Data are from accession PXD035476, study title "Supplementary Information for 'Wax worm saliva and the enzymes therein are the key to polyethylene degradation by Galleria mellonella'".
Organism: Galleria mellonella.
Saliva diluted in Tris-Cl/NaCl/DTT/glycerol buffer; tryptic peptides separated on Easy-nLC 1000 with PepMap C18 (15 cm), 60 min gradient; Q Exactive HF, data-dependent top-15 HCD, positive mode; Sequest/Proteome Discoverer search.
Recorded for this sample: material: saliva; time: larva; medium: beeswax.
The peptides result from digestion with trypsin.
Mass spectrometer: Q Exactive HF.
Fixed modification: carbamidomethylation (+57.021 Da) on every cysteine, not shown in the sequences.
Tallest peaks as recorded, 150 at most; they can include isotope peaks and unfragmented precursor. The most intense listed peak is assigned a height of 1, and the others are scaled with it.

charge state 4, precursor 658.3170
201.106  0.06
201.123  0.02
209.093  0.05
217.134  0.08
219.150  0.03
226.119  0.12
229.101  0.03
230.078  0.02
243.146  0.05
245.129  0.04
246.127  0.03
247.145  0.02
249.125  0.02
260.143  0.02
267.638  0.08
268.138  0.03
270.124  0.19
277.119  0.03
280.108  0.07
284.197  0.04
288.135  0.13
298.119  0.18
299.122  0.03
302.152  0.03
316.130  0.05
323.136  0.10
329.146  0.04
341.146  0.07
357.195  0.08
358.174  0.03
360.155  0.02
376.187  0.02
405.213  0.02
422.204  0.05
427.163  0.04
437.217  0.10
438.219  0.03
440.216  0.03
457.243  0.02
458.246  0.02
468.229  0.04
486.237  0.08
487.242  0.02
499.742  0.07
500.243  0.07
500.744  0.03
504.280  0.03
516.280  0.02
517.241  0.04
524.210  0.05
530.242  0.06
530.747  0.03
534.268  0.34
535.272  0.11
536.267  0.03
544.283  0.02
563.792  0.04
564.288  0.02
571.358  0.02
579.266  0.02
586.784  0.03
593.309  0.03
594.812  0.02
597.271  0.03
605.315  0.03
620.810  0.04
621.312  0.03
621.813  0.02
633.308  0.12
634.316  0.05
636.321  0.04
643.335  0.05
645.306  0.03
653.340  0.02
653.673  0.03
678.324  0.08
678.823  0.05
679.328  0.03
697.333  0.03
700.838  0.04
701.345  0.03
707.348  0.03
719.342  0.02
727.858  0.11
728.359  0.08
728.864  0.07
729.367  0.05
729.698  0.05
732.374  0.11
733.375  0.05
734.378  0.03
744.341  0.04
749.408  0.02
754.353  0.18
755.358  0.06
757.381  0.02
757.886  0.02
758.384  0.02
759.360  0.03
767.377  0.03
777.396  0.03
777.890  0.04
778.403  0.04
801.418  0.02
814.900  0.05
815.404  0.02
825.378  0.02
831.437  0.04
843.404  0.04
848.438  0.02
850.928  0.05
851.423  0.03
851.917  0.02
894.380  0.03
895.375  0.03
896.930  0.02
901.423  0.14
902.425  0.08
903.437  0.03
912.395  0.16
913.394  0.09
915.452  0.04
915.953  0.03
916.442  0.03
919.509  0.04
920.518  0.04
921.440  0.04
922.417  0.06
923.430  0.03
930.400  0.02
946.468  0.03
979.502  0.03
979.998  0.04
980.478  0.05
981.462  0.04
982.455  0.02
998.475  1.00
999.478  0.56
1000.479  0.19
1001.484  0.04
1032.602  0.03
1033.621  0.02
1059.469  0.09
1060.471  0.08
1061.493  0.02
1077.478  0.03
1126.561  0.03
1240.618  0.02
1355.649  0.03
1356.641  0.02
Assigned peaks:
201.106	internal PM-CO
217.134	internal PF-CO
219.150	internal FV-CO
229.101	internal PM
230.078	internal DN
243.146	internal NK
245.129	internal PF
247.145	internal FV
249.125	internal EF-CO
260.143	internal MK
267.638	y4^2+
268.138	y4^2+ iso1
277.119	internal EF
288.135	a2
298.119	b2-H2O
299.122	b2-H2O iso1
302.152	internal PFG
316.130	b2
329.146	internal VDN
357.195	internal PMK
358.174	internal DNK
360.155	internal PFD
376.187	internal EFV
405.213	internal KEF
427.163	b3-H2O
437.217	y3
438.219	y3 iso1
457.243	internal VDNK
486.237	internal EPMK
487.242	internal EPMK iso1
499.742	y8^2+
500.243	y8^2+ iso1
500.744	y8^2+ iso2
504.280	internal KEFV
517.241	y4-NH3
524.210	b4-H2O
530.242	b8-H2O^2+
530.747	b8-H2O^2+ iso1
534.268	y4
535.272	y4 iso1
563.792	y9^2+
564.288	y9^2+ iso1
620.810	y10^2+
621.312	y10^2+ iso1
621.813	y10^2+ iso2
633.308	internal PMKEF
634.316	internal PMKEF iso1
645.306	b16^3+
653.340	y16^3+
653.673	y16^3+ iso1
678.324	y11^2+
678.823	y11^2+ iso1
679.328	y11^2+ iso2
697.333	y5
719.342	y12-NH3^2+
727.858	y12^2+
728.359	y12^2+ iso1
728.864	y12^2+ iso2
729.367	y12^2+ iso3
732.374	internal PMKEFV
733.375	internal PMKEFV iso1
734.378	internal PMKEFV iso2
744.341	b12-NH3^2+
754.353	y6
755.358	y6 iso1
777.396	y13^2+
850.928	y14^2+
851.423	y14^2+ iso1
901.423	y7
902.425	y7 iso1
912.395	b7-H2O
913.394	b7-H2O iso1
915.452	y15^2+
915.953	y15^2+ iso1
930.400	b7
979.502	y16^2+
979.998	y16^2+ iso1
980.478	y8-H2O
981.462	y8-NH3
998.475	y8
999.478	y8 iso1
1000.479	y8 iso2
1001.484	y8 iso3
1059.469	b8-H2O
1060.471	b8-H2O iso1
1077.478	b8
1126.561	y9
1240.618	y10
1355.649	y11
1356.641	y11 iso1
Call: EWEPMKEFVVDNKPFGYPFDR
Reliability: confident
Modifications: none; Chemical formula: C124H172N28O34S; Mass error: +2.9 ppm; Share of listed intensity explained: 75%; Bonds covered: 15 of 20; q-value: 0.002; From protein: Arylphorin-like (LOC113516215, A0ABM3N0F0); Position in protein: 638-658; Observed mass: 2629.239 Da; Order taken from the database: E1-W2, E3-M5, F19-R21